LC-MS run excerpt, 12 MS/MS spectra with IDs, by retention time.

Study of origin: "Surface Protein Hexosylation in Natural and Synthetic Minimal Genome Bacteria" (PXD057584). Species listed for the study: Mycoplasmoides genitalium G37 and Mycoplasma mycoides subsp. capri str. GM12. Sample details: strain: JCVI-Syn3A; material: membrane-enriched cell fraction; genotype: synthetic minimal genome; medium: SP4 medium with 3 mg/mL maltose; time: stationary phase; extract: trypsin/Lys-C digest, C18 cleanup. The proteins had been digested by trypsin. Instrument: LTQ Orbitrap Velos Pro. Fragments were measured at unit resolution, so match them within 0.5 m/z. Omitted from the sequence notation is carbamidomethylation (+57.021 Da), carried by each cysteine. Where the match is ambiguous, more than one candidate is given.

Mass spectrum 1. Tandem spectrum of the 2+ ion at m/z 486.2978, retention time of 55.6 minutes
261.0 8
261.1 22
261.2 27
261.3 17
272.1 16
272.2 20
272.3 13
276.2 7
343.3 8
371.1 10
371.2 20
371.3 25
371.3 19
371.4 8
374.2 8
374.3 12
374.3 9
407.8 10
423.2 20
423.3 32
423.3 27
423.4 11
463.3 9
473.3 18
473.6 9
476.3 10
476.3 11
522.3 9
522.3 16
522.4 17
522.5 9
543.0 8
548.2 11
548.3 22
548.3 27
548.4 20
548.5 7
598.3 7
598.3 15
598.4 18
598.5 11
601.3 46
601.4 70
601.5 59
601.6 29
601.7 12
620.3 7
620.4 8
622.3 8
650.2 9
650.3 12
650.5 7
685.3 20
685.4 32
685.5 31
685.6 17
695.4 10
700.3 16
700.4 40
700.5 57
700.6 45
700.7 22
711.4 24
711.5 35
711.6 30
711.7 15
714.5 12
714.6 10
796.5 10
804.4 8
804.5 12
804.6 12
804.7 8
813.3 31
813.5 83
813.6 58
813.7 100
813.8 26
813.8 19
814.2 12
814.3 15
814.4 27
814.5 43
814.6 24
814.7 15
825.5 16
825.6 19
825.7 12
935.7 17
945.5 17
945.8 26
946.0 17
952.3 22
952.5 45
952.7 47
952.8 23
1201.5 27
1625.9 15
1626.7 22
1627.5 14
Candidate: SALVQVLNK
Estimated confidence: strong, 90%
Other contenders: -
Peak assignments: 813.7 [y(7)]; 601.4 [y(5)]; 700.5 [y(6)]; 711.5 [b(7)]; 261.2 [y(2)]; 371.3 [b(4)]; 272.2 [b(3)]; 825.6 [b(8)]; 598.4 [b(6)]; 473.3 [y(4)]; 374.3 [y(3)]; 343.3 [a(4)]

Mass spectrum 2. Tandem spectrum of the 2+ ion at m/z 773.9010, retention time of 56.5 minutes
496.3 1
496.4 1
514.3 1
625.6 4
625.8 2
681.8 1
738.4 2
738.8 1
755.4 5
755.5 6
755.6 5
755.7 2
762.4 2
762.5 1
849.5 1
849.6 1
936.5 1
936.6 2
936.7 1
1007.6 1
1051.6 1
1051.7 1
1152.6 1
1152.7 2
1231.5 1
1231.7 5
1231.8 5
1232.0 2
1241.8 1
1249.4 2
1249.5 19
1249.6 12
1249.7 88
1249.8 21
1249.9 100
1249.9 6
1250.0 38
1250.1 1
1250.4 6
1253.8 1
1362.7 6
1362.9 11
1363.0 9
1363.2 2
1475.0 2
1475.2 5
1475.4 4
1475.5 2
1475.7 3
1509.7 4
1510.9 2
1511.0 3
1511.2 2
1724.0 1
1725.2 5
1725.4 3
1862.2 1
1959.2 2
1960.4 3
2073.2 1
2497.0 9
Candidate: ALIPTDSSGQDLTTK
Estimated confidence: strong, 90%
Other contenders: -
Peak assignments: 1249.9 [y(12)]; 1362.9 [y(13)]; 1231.8 [y(12)-H2O]; 625.6 [y(12)++]; 1475.7 [y(14)]

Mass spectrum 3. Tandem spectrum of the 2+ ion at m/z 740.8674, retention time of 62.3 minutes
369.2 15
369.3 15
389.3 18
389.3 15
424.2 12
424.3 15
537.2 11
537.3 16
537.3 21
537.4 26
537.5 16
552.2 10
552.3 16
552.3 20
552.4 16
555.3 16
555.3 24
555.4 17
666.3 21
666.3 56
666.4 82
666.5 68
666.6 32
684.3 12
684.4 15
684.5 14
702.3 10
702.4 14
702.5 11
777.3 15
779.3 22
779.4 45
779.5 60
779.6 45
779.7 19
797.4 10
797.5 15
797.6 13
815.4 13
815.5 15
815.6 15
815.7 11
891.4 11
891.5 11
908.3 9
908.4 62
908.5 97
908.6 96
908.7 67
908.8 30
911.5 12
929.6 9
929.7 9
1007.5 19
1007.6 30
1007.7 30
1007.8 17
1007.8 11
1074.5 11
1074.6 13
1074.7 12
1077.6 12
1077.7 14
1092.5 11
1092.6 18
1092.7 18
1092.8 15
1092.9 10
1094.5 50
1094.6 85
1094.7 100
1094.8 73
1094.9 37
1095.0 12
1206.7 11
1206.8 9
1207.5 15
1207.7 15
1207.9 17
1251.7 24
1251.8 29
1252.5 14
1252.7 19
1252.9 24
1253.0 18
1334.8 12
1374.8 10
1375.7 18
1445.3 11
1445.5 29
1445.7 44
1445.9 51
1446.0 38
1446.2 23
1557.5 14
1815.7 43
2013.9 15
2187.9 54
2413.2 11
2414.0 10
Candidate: DGTISVELNYNQK
Estimated confidence: strong, 90%
Other contenders: -
Peak assignments: 1094.7 [y(9)]; 908.5 [y(7)]; 666.4 [y(5)]; 779.5 [y(6)]; 1007.7 [y(8)]; 555.3 [b(6)-H2O]; 552.3 [y(4)]; 389.3 [y(3)]; 1092.6 [b(10)]; 1207.9 [y(10)]; 815.6 [b(8)]; 684.4 [b(7)-H2O]; 369.3 [b(4)-H2O]; 797.5 [b(8)-H2O]; 702.4 [b(7)]; 1077.7 [y(9)-NH3]; 1074.6 [b(10)-H2O]; 911.5 [b(9)-H2O]; 1334.8 [b(12)]; 1206.7 [b(11)]; 891.5 [y(7)-NH3]; 929.7 [b(9)]

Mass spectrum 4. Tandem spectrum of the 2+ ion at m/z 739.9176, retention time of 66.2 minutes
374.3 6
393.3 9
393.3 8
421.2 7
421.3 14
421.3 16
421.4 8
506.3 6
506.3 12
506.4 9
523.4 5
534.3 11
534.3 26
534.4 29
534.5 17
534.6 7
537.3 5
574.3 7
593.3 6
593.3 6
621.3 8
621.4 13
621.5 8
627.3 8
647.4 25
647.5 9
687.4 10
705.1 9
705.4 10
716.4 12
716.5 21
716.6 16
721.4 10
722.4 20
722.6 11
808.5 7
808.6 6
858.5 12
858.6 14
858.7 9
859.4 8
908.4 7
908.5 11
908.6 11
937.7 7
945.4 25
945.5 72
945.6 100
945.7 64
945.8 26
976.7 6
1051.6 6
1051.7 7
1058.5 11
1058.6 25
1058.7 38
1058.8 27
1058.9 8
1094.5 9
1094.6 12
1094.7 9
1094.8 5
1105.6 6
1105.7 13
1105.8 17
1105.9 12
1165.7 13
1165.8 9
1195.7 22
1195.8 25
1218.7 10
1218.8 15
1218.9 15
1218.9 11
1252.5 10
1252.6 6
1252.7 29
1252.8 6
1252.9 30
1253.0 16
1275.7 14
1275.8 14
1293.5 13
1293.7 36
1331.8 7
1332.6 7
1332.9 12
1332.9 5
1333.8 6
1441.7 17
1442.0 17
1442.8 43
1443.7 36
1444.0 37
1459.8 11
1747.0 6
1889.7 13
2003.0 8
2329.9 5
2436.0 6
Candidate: LLGHISIGNAEINK
Estimated confidence: strong, 90%
Other contenders: -
Peak assignments: 945.6 [y(9)]; 1058.7 [y(10)]; 1252.9 [y(12)]; 534.4 [b(5)]; 1195.8 [y(11)]; 716.5 [b(7)-H2O]; 1105.8 [b(11)]; 421.3 [b(4)]; 1218.8 [b(12)]; 858.6 [y(8)]; 621.4 [b(6)]; 1332.9 [b(13)]; 506.3 [a(5)]; 393.3 [a(4)]; 574.3 [y(5)]; 374.3 [y(3)]; 976.7 [b(10)]; 593.3 [a(6)]

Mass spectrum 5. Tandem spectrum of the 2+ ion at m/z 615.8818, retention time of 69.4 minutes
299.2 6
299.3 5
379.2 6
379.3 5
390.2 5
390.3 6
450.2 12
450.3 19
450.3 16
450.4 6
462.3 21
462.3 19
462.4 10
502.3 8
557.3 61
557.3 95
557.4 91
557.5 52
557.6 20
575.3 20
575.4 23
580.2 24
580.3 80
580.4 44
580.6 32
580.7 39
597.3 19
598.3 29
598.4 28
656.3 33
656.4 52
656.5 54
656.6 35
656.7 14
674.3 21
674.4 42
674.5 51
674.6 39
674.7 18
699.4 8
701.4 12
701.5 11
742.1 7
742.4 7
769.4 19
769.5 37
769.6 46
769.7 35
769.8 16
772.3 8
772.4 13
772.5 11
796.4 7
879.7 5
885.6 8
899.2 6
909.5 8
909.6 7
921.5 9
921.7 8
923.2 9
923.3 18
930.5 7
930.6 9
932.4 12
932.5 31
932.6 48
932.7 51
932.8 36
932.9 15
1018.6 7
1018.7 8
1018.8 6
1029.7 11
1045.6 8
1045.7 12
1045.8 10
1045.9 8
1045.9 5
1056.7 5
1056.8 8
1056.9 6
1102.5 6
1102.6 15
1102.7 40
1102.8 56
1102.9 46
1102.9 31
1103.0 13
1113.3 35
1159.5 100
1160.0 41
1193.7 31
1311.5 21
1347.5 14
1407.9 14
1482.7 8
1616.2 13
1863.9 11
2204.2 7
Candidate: KGIYLVPITAR
Estimated confidence: strong, 90%
Other contenders: -
Peak assignments: 557.3 [y(5)]; 1102.8 [y(10)]; 656.5 [y(6)]; 932.7 [y(8)]; 674.5 [b(6)]; 769.6 [y(7)]; 575.4 [b(5)]; 462.3 [b(4)]; 1045.7 [y(9)]; 1056.8 [b(10)]; 299.2 [b(3)]

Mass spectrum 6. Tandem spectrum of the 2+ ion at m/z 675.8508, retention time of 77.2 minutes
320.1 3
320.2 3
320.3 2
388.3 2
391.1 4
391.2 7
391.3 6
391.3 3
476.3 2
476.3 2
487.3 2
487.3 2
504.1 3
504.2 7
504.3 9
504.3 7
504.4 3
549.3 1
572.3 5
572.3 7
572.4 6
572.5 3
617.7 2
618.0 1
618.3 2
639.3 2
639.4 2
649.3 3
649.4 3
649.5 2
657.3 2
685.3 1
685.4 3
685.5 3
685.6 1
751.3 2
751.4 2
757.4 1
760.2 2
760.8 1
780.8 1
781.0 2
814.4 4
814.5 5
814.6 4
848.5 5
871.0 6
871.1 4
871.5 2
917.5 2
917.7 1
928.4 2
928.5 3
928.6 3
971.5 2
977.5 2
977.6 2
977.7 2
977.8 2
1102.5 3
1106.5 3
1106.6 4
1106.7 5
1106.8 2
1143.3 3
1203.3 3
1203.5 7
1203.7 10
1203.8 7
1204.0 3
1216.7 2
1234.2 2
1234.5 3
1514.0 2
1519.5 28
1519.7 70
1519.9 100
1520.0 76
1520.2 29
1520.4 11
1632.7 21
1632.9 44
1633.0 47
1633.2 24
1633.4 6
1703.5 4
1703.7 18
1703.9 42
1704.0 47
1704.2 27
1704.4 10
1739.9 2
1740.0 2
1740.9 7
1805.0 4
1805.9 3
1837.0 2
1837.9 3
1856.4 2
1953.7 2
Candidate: FPEEYIPSLAGK
Estimated confidence: strong, 90%
Other contenders: -
Peak assignments: 1203.7 [y(11)]; 572.3 [y(6)]; 1106.7 [y(10)]; 685.4 [y(7)]; 977.7 [y(9)]; 388.3 [y(4)]

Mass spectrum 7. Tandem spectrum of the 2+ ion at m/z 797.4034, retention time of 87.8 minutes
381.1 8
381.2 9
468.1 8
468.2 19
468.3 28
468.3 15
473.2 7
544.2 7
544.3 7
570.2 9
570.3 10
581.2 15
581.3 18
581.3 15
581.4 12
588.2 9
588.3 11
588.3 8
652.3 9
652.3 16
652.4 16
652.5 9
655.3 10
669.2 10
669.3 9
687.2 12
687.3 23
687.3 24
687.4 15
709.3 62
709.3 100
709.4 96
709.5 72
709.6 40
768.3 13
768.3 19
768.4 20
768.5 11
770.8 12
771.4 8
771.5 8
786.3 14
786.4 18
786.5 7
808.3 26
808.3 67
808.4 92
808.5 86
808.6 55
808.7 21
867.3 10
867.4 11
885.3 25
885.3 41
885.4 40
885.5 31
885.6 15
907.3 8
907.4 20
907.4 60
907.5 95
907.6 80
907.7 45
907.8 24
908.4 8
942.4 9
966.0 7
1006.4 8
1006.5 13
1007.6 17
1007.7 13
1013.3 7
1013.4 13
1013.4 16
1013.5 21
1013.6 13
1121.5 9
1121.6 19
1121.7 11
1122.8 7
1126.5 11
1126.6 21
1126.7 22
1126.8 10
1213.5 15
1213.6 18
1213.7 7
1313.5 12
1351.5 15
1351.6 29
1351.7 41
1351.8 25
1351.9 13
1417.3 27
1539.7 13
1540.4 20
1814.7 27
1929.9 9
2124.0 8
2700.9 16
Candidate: LEDDDVVVGAISSFK
Estimated confidence: very strong, 99%
Other contenders: -
Peak assignments: 709.3 [y(7)]; 907.5 [y(9)]; 808.4 [y(8)]; 885.3 [b(8)]; 1351.7 [y(13)]; 468.3 [y(4)]; 687.3 [b(6)]; 1126.7 [b(11)]; 1013.5 [b(10)]; 768.4 [b(7)-H2O]; 1121.6 [y(11)]; 1213.6 [b(12)]; 786.4 [b(7)]; 581.3 [y(5)]; 652.4 [y(6)]; 1006.5 [y(10)]; 588.3 [b(5)]; 867.4 [b(8)-H2O]; 570.3 [b(5)-H2O]; 669.2 [b(6)-H2O]; 381.2 [y(3)]; 942.4 [b(9)]; 473.2 [b(4)]

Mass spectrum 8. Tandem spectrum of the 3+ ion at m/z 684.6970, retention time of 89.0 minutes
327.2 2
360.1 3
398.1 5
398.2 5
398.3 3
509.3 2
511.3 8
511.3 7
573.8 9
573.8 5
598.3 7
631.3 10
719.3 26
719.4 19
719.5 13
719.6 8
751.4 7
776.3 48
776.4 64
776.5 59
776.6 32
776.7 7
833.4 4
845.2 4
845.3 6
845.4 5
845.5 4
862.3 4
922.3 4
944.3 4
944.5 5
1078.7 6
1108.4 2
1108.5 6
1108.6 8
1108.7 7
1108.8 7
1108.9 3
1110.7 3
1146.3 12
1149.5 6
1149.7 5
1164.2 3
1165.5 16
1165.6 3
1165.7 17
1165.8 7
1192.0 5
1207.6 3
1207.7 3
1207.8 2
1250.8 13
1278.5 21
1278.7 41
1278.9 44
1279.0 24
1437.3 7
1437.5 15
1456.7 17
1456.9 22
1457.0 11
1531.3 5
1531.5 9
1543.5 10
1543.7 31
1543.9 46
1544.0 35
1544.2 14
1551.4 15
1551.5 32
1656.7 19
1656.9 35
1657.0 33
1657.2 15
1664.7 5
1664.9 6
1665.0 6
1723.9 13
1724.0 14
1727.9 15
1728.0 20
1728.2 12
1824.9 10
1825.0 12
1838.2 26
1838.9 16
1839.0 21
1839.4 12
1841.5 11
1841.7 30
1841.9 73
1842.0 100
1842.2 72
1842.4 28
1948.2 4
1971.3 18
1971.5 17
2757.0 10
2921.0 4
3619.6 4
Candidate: NVDHIEHVSDLLEYLKK
Estimated confidence: strong, 90%
Other contenders: -
Peak assignments: 776.4 [y(6)-NH3]; 1456.9 [y(12)-NH3]; 1838.9 [y(15)]; 1724.0 [y(14)]; 1146.3 [b(10)]; 573.8 [b(10)++]; 511.3 [y(8)++]; 1108.6 [y(9)]; 751.4 [b(13)++]; 1664.9 [b(14)]; 845.3 [b(7)]; 944.5 [b(8)]; 862.3 [y(14)++]; 1207.7 [y(10)]

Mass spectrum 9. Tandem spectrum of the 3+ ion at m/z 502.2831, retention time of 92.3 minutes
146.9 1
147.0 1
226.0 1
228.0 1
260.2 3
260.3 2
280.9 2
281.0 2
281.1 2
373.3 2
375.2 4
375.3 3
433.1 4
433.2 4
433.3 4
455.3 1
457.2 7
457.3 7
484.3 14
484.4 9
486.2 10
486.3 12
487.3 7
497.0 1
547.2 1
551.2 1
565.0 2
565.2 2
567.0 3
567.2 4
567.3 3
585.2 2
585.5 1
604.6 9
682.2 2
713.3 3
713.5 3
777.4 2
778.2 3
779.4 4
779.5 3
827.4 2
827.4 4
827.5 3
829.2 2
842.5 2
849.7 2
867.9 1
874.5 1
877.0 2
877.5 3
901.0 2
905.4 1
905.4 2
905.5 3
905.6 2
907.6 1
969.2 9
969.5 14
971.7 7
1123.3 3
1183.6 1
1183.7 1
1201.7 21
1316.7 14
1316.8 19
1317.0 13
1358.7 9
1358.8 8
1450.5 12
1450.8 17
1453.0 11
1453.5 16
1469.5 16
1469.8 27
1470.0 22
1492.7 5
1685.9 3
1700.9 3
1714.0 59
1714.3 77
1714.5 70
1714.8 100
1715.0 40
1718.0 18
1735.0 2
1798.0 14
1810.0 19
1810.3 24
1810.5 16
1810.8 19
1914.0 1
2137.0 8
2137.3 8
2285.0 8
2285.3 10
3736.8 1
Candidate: STFVLDNQLNLLK
Estimated confidence: strong, 90%
Other contenders: -
Peak assignments: 1316.8 [y(11)]; 1358.7 [b(12)]; 567.2 [b(10)++]; 877.5 [a(8)]; 905.5 [b(8)]; 260.2 [y(2)]; 585.2 [y(10)++]; 373.3 [y(3)]; 777.4 [b(7)]; 842.5 [y(7)]

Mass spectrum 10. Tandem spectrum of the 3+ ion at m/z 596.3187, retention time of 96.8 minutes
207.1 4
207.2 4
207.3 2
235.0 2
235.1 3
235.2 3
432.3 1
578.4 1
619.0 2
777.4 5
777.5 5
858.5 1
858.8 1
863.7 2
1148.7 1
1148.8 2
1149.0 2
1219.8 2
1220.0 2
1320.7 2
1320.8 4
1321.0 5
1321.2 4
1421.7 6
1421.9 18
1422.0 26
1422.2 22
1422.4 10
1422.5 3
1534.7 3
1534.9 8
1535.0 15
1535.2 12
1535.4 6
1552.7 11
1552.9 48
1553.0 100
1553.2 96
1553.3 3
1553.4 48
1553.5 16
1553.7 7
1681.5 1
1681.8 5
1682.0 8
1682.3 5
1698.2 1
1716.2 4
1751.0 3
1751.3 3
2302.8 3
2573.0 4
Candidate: AYMTTAIALYDAINKK
Estimated confidence: strong, 90%
Other contenders: -
Peak assignments: 1553.0 [y(14)]; 1422.0 [y(13)]; 1535.0 [y(14)-H2O]; 1321.0 [y(12)]; 207.2 [a(2)]; 1716.2 [y(15)]; 235.1 [b(2)]; 1148.8 [y(10)]; 1220.0 [y(11)]

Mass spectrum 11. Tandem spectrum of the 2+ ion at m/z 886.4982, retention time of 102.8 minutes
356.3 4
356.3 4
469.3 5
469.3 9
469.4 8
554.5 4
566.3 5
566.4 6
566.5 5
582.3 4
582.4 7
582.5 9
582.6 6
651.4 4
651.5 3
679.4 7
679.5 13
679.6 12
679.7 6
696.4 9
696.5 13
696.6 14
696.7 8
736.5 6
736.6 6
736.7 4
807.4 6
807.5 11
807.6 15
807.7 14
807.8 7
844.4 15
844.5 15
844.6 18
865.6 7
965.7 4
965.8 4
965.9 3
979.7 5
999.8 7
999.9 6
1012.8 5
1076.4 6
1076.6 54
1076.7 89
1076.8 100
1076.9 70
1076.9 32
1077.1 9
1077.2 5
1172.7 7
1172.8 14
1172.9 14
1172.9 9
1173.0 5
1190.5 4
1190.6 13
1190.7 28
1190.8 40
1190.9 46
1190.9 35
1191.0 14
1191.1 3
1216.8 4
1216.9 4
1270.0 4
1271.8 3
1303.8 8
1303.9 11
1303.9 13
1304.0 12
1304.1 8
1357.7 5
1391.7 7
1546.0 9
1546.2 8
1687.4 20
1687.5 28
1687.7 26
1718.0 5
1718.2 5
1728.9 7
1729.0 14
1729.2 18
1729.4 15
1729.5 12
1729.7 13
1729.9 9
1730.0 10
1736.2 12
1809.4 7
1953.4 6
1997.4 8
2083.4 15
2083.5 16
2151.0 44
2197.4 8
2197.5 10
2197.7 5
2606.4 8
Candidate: LLEILNPTAATM[Oxidation]DILK
Estimated confidence: strong, 90%
Other contenders: -
Peak assignments: 1076.8 [y(10)]; 1190.9 [y(11)]; 807.6 [y(7)]; 1172.8 [y(11)-H2O]; 696.6 [b(6)]; 679.5 [b(6)-NH3]; 1303.9 [y(12)]; 469.3 [b(4)]; 1546.0 [y(14)]; 582.5 [b(5)]; 736.6 [y(6)]; 979.7 [y(9)]; 965.8 [b(9)]; 356.3 [b(3)]; 554.5 [a(5)]

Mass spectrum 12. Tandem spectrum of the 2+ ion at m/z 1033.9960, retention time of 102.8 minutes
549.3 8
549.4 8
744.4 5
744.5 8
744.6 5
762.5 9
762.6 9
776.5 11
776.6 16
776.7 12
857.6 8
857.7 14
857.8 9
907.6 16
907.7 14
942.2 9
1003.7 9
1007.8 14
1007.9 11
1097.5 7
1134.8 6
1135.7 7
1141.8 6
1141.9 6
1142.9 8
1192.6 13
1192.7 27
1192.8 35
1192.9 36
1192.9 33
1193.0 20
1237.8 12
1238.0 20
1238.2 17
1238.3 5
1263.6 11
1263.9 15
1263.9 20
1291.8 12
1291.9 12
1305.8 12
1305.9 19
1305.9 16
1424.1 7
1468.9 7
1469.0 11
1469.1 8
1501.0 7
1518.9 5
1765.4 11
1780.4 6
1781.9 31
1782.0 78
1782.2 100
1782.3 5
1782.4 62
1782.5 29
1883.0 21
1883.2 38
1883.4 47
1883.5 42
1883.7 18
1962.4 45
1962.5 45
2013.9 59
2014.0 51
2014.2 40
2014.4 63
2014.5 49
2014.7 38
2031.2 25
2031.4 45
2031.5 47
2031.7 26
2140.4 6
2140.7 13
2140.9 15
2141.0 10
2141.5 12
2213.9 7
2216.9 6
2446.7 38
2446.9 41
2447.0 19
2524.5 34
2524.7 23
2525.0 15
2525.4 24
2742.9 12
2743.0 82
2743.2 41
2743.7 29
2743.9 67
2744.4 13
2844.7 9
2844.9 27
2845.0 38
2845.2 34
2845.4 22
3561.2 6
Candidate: IATPSEYIGDLMNLCQNK
Estimated confidence: strong, 90%
Other contenders: -
Peak assignments: 1782.2 [y(15)]; 1883.4 [y(16)]; 1192.9 [y(10)]; 1263.9 [a(12)]; 1305.9 [y(11)]; 907.6 [y(7)]; 776.6 [y(6)]; 857.7 [b(8)-H2O]; 1291.8 [b(12)]; 1469.0 [y(12)]; 1003.7 [y(8)-NH3]; 762.5 [b(7)]; 942.2 [y(16)++]; 549.3 [y(4)]; 744.5 [b(7)-H2O]; 1142.9 [b(11)-H2O]; 1501.0 [b(14)-H2O]; 1135.7 [y(9)]; 1518.9 [b(14)]